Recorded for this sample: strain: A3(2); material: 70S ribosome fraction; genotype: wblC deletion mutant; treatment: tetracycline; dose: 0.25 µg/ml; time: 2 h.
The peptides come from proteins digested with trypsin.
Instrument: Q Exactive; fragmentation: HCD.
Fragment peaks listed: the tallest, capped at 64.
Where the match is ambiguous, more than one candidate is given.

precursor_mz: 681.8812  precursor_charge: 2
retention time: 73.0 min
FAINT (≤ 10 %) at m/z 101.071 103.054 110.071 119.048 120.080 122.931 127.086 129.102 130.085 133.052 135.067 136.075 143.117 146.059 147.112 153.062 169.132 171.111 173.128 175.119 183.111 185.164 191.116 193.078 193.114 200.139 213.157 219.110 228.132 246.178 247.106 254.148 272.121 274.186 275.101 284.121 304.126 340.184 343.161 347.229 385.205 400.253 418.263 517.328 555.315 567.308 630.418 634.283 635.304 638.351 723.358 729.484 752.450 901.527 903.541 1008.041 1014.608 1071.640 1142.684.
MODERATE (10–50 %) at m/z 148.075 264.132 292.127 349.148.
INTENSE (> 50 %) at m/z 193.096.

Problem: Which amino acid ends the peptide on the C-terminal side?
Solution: K = lysine.

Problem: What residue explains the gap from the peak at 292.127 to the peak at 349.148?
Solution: The interval measures 57.021 and matches glycine (G), residue mass 57.021.

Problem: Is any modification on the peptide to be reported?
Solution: Yes (carbamidomethylation on the N-terminus).

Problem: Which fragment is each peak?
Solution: 147.11 (y1), 246.18 (y2), 347.23 (y3), 418.26 (y4), 517.33 (y5), 630.42 (y6), 729.48 (y7), 901.53 (y9), 1014.61 (y10), 1071.64 (y11), 1142.68 (y12), 292.13 (b2), 349.15 (b3), 634.28 (b6), 129.10 (y1-H2O), 130.09 (y1-NH3), 400.25 (y4-H2O), 193.10 (a1), 264.13 (a2), 143.12 (int(GI-CO)), 171.11 (int(GI)), 185.16 (int(VI-CO)), 213.16 (int(VI)), 228.13 (int(GIG)), 272.12 (int(GDV)), 343.16 (int(GIGD)), 385.21 (int(IGDV)), 136.08 (Y immonium)

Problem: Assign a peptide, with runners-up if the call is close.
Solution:
#1 [+57.0215]-YAGIGDVIVATVK (confidence 0.85)

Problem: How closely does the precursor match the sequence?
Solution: Theoretical m/z 681.8850; mass error -5.6 ppm.

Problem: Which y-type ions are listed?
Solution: y1, y2, y3, y4, y5, y6, y7, y9, y10, y11 and y12.

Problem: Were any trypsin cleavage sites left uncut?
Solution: Missed sites: 0.